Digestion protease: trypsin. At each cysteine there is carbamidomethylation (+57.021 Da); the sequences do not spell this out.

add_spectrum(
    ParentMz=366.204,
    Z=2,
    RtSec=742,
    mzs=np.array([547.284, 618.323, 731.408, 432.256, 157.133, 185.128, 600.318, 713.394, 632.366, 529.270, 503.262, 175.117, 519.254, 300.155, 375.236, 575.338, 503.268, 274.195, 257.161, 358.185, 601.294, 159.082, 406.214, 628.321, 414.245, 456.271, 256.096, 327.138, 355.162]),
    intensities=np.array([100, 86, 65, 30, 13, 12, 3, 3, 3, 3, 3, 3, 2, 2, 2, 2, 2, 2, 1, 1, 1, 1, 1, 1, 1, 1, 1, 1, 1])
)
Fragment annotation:
175.117: y1
375.236: y3
432.256: y4
547.284: y5
618.323: y6
185.128: b2
300.155: b3
257.161: y2-NH3
414.245: y4-H2O
529.270: y5-H2O
600.318: y6-H2O
601.294: y6-NH3
157.133: a2
731.408: parent
Putative IDs:
- IADGTVR - confident, 99%
Mods: none | Molecular formula: C30H54N10O11 | Monoisotopic mass: 730.3974 Da | Share of listed intensity explained: 93% | Cleavages seen: 5 of 6 | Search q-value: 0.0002 | Measured neutral mass: 730.393 Da | Residues the ladder does not order: T5-V6